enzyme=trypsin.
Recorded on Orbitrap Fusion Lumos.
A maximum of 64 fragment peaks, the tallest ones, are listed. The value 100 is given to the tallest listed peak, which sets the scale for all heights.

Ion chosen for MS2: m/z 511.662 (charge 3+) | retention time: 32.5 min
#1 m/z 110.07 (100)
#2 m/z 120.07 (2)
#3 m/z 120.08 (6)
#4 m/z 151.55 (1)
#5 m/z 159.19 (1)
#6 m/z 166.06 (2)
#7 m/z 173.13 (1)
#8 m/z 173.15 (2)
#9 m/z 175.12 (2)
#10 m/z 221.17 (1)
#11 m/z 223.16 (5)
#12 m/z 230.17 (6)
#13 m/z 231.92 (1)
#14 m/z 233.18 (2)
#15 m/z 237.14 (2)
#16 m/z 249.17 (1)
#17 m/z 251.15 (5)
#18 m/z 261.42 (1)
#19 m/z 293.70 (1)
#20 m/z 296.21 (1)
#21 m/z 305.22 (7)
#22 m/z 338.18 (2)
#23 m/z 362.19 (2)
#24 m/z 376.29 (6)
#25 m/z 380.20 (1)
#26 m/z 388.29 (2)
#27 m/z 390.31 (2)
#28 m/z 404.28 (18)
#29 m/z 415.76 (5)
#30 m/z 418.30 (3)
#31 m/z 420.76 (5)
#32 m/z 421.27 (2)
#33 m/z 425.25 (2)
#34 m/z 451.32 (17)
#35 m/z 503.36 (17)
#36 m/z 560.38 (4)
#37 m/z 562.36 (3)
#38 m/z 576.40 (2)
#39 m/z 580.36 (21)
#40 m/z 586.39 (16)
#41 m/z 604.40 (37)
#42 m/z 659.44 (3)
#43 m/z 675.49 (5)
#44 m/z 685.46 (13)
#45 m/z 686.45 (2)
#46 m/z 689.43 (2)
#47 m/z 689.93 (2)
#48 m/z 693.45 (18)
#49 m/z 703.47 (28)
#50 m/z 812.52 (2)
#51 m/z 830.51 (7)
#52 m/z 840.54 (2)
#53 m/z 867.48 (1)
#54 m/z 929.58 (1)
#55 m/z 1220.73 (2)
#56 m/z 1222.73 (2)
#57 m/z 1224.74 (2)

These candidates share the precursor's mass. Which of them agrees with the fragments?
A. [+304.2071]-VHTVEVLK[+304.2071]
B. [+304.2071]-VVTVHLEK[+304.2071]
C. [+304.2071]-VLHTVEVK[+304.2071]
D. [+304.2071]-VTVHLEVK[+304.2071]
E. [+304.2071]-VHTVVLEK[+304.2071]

Option B. Counting the matched b and y ions gives 2 for A, 12 for B, 2 for C, 4 for D and 6 for E.

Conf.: secure
Ion assignments: 451.32 = y1, 580.36 = y2, 693.45 = y3, 830.51 = y4, 415.76 = y4²⁺, 929.58 = y5, 404.28 = b1, 503.36 = b2, 604.40 = b3, 703.47 = b4, 840.54 = b5, 420.76 = b5²⁺, 562.36 = y2-H2O, 586.39 = b3-H2O, 685.46 = b4-H2O, 376.29 = a1, 576.40 = a3, 223.16 = internal HL-CO, 237.14 = internal VH, 251.15 = internal HL, 338.18 = internal TVH, 362.19 = internal HLE-H2O, 380.20 = internal HLE, 110.07 = Imm-H, 305.22 = intact tag